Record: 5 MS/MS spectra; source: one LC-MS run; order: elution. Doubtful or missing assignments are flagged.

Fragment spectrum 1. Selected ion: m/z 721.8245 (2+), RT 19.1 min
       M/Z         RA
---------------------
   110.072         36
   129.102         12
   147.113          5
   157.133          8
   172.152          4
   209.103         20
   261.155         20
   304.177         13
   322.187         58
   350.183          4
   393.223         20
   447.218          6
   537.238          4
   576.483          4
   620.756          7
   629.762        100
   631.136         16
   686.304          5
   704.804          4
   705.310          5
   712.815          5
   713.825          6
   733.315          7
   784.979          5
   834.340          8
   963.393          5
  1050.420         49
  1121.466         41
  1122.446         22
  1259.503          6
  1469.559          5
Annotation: 110.072 (imm H); 129.102 (y1-H2O); 147.113 (y1); 157.133 (a2); 209.103 (internal-HA); 261.155 (y3); 304.177 (b3-H2O); 322.187 (b3); 393.223 (b4); 447.218 (y5); 620.756 (y12-H2O²⁺); 629.762 (y12²⁺); 686.304 (y13²⁺); 705.310 (y7); 712.815 (p-H2O²⁺); 834.340 (y8); 963.393 (y9); 1050.420 (y10); 1121.466 (y11)
Best match: ALHASEEEEGEGGK
Posterior probability: 0.99
Modified residues: none | Precursor neutral mass: 1441.634 Da | Stretches of unproven order: G10-E11

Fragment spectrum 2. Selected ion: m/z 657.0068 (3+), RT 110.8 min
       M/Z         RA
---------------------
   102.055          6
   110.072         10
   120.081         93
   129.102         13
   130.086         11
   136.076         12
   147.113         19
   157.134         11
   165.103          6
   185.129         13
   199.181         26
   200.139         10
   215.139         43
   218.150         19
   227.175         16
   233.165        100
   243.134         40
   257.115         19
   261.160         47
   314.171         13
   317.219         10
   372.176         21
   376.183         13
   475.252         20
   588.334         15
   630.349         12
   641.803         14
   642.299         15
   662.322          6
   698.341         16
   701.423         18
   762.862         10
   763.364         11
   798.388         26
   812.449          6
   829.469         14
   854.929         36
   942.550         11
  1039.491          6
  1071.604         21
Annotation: 102.055 (imm E); 110.072 (imm H); 120.081 (imm F); 129.102 (y1-H2O); 130.086 (y1-NH3); 147.113 (y1); 157.134 (internal-IA-CO); 185.129 (internal-IA); 199.181 (internal-II-CO); 200.139 (y2-H2O); 215.139 (internal-EI-CO); 218.150 (y2); 227.175 (internal-II); 233.165 (a2); 243.134 (internal-EI); 261.160 (b2); 314.171 (internal-IAE); 317.219 (y3); 641.803 (y12²⁺); 642.299 (y12²⁺ M+1); 698.341 (y13²⁺); 762.862 (y14²⁺); 763.364 (y14²⁺ M+1); 798.388 (y15²⁺); 854.929 (y16²⁺)
Best match: FIIAEIGQN[Deamidated]HQGDLDVAK
Posterior probability: 0.40
Lower-ranked matches: FIIAEIGQNHQ[Deamidated]GDLDVAK (0.25); FIIAEIGQ[Deamidated]NHQGDLDVAK (0.20)
These differ only in where the modification sits.
Precursor neutral mass: 1967.999 Da

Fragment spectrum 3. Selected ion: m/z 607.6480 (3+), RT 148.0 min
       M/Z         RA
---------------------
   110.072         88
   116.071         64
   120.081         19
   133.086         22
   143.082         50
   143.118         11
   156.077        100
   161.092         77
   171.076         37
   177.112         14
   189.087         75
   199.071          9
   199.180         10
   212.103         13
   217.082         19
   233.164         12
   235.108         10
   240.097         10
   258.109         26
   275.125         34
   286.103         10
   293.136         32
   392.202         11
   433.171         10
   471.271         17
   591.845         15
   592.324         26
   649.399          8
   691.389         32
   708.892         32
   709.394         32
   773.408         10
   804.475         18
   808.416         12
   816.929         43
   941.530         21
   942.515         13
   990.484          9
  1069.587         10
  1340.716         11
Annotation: 110.072 (imm H); 120.081 (imm F); 156.077 (y1); 161.092 (a2); 171.076 (b2-H2O); 189.087 (b2); 199.071 (internal-SE-H2O); 217.082 (internal-SE); 235.108 (internal-SF); 258.109 (b3-H2O); 275.125 (y2-H2O); 293.136 (y2); 392.202 (y3); 471.271 (y8²⁺); 591.845 (y10²⁺); 592.324 (y5); 691.389 (y6); 708.892 (y12²⁺); 709.394 (y12²⁺ M+1); 773.408 (y13²⁺); 804.475 (y7); 808.416 (y14-NH3²⁺); 816.929 (y14²⁺); 941.530 (y8); 1069.587 (y9)
Best match: STSESFIQHIVSLVHH
Posterior probability: 0.99
Modified residues: none | Precursor neutral mass: 1819.922 Da | Stretches of unproven order: S1-T2, S5-F6, S12-L13

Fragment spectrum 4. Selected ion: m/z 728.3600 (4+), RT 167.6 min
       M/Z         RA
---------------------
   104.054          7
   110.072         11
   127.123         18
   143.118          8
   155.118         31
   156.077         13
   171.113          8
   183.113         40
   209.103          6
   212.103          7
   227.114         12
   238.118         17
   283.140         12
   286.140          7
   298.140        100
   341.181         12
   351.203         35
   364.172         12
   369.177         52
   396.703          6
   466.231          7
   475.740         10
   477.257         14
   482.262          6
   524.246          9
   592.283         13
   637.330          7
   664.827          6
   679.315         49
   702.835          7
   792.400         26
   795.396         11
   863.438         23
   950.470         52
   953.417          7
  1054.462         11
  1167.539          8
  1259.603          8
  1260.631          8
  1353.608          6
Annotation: 104.054 (imm M); 110.072 (imm H); 156.077 (y1); 209.103 (y2-H2O); 227.114 (y2); 283.140 (internal-PNA); 364.172 (y3); 396.703 (y7²⁺); 475.740 (y9²⁺); 477.257 (y4); 592.283 (y5); 664.827 (y13-NH3²⁺); 679.315 (y6); 792.400 (y7); 863.438 (y8); 950.470 (y9)
Best match: [Acetyl]-VADALTNAVAHVDDMPNALSALSDLHAH
Posterior probability: 0.90
Modified residues: acetylation on the N-terminus | Precursor neutral mass: 2909.411 Da | Stretches of unproven order: V1-L19

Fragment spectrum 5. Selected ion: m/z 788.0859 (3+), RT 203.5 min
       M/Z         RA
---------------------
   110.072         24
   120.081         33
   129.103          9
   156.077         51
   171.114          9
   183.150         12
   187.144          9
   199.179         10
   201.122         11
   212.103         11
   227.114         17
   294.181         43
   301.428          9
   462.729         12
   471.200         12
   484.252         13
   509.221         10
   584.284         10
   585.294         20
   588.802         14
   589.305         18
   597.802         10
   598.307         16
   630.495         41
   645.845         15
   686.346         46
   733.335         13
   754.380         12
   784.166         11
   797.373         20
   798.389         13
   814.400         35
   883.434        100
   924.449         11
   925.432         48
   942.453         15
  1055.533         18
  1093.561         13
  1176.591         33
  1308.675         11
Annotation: 110.072 (imm H); 120.081 (imm F); 156.077 (y1); 171.114 (internal-LG); 227.114 (y2); 462.729 (y9-H2O²⁺); 471.200 (b4); 484.252 (y5); 584.284 (b5); 585.294 (y6); 588.802 (b11-H2O²⁺); 589.305 (b11-H2O²⁺ M+1); 597.802 (b11²⁺); 686.346 (y7); 754.380 (b7); 797.373 (y8-NH3); 814.400 (y8); 883.434 (b8); 924.449 (y9-H2O); 925.432 (y9-NH3); 942.453 (y9); 1055.533 (y10); 1093.561 (b10); 1176.591 (b11-H2O)
Best match: DFAHLGLEPITLLQQTTSGLAH
Posterior probability: 0.99
Modified residues: none | Precursor neutral mass: 2361.236 Da | Stretches of unproven order: D1-H4, G6-L7, P9-I10, S18-L20

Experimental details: Sampled organism(s): Homo sapiens. Recorded for this sample: material: formalin-fixed paraffin-embedded tumor tissue; clinical group: diffuse large B-cell lymphoma; mixed: patient tumor and super-SILAC cell line standard; extract: tryptic peptides, strong anion exchange fractionation. The experiment used HCD for fragmentation.